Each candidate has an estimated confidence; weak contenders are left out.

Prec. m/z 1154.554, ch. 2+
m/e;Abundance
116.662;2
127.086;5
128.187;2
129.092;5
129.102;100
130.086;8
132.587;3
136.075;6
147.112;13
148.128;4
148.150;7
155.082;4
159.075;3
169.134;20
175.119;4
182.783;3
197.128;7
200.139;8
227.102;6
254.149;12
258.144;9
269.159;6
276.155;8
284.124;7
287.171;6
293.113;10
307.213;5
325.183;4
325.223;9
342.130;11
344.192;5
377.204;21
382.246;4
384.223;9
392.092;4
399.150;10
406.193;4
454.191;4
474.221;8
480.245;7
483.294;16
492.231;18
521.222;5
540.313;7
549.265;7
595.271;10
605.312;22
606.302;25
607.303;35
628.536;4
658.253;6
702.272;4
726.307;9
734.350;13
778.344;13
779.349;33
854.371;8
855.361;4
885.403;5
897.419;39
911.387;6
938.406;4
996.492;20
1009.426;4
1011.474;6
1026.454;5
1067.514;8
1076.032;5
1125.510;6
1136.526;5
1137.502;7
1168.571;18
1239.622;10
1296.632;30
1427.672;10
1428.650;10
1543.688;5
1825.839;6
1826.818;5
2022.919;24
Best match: SAKPVGPEDMGATAVYELDTEK
Reliability: 99%
Lower-ranked matches: none
Modified residues: none; Elemental formula: C99H158N24O37S; Explained intensity: 58%; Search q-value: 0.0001; Measured neutral mass: 2307.093 Da; Stretches of unproven order: S1-A2, P7-D9
Marked peaks: 147.112 is y1, 276.155 is y2, 377.204 is y3, 492.231 is y4, 605.312 is y5, 734.350 is y6, 897.419 is y7, 996.492 is y8, 1067.514 is y9, 1168.571 is y10, 1239.622 is y11, 1296.632 is y12, 1427.672 is y13, 1825.839 is y17, 1011.474 is y19(2+), 159.075 is b2, 287.171 is b3, 384.223 is b4, 483.294 is b5, 540.313 is b6, 129.102 is y1-H2O, 130.086 is y1-NH3, 258.144 is y2-H2O, 474.221 is y4-H2O, 269.159 is b3-H2O, 254.149 is internal PVG, 284.124 is internal GPE, 325.223 is internal KPV, 342.130 is internal PED, 382.246 is internal KPVG, 399.150 is internal GPED, 480.245 is internal PVGPE, 521.222 is internal YELD, 595.271 is internal PVGPED, 136.075 is Y immonium

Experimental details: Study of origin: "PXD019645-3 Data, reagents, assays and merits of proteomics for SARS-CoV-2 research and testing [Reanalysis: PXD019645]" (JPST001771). Recorded for this sample: material: cells. The digestion used trypsin. What were the spectra measured on? Orbitrap Fusion Lumos.